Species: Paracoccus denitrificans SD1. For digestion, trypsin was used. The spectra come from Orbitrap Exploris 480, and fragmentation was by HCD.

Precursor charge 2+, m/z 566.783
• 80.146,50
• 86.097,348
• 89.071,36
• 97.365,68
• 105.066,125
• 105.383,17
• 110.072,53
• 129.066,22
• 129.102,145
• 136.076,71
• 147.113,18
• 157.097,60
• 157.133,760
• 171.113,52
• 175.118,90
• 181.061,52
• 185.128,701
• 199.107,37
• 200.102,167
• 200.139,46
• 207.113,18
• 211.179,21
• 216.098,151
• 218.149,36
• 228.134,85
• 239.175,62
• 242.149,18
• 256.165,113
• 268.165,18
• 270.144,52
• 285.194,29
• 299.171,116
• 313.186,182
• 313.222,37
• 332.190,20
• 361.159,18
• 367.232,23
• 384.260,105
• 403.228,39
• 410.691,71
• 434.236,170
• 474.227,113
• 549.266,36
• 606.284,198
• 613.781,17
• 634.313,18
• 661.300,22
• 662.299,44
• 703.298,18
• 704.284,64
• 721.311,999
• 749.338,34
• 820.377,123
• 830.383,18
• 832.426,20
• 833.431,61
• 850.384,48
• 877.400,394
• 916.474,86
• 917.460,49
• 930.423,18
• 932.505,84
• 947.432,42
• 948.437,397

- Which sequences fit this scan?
  ALAGVN[Deamidated]GDTSAR (confidence 0.99)

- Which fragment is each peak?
  721.311: y7 | 157.133: a2 | 185.128: b2 | 948.437: y10 | 877.400: y9 | 86.097: imm L/I | 606.284: y6 | 313.186: b4 | 434.236: y4 | 129.102: internal GV-CO | 820.377: y8 | 256.165: b3 | 175.118: y1 | 228.134: internal AGV | 410.691: y8^2+ | 704.284: y7-NH3 | 157.097: internal GV | 549.266: y5 | 285.194: a4 | 129.066: internal AG | 703.298: y7-H2O | 930.423: y10-H2O | 242.149: internal LAG | 361.159: y7^2+

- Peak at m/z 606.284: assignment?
  The identity of the m/z 606.284 peak is y6: the last 6 residues (GDTSAR), charge 1+.

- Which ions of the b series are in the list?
  b2, b3 and b4.